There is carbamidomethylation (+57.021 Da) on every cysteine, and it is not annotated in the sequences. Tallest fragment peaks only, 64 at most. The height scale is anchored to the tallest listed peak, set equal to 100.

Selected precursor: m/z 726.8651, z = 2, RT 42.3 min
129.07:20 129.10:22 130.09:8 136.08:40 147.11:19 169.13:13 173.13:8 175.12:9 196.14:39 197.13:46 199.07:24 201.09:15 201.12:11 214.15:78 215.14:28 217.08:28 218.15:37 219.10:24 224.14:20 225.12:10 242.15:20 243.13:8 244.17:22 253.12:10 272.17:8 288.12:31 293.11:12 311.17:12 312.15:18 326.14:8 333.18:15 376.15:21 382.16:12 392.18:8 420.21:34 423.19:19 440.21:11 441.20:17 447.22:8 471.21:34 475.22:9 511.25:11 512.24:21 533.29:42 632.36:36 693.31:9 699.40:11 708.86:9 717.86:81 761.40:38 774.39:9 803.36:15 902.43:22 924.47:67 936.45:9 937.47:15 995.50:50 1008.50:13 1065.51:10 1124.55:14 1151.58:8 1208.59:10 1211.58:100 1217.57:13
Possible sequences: {"QISQ[Deamidated]AYEVLSDAK": "secure"}
Modified residues: deamidation on Q4 | Chemical formula: C63H101N15O24 | Theoretical neutral mass: 1451.7144 Da | Intensity explained: 69% | Bonds covered: 11 of 12 | Measured neutral mass: 1451.716 Da | Residues the ladder does not order: Q1-I2
Peaks accounted for: 147.11 -> y1 | 218.15 -> y2 | 333.18 -> y3 | 420.21 -> y4 | 533.29 -> y5 | 632.36 -> y6 | 761.40 -> y7 | 924.47 -> y8 | 995.50 -> y9 | 1124.55 -> y10 | 1211.58 -> y11 | 242.15 -> b2 | 129.10 -> y1-H2O | 130.09 -> y1-NH3 | 201.12 -> y2-NH3 | 224.14 -> b2-H2O | 225.12 -> b2-NH3 | 311.17 -> b3-H2O | 312.15 -> b3-NH3 | 440.21 -> b4-H2O | 441.20 -> b4-NH3 | 511.25 -> b5-H2O | 512.24 -> b5-NH3 | 803.36 -> b7-H2O | 902.43 -> b8-H2O | 1217.57 -> b11-H2O | 214.15 -> a2 | 717.86 -> precursor-H2O²⁺ | 199.07 -> internal-SQ[Deamidated]-H2O | 201.09 -> internal-Q[Deamidated]A | 217.08 -> internal-SQ[Deamidated] | 288.12 -> internal-SQ[Deamidated]A | 293.11 -> internal-YE | 392.18 -> internal-YEV | 136.08 -> imm Y

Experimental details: Sample organism: Homo sapiens. The digesting enzyme was trypsin. Acquired with HCD fragmentation.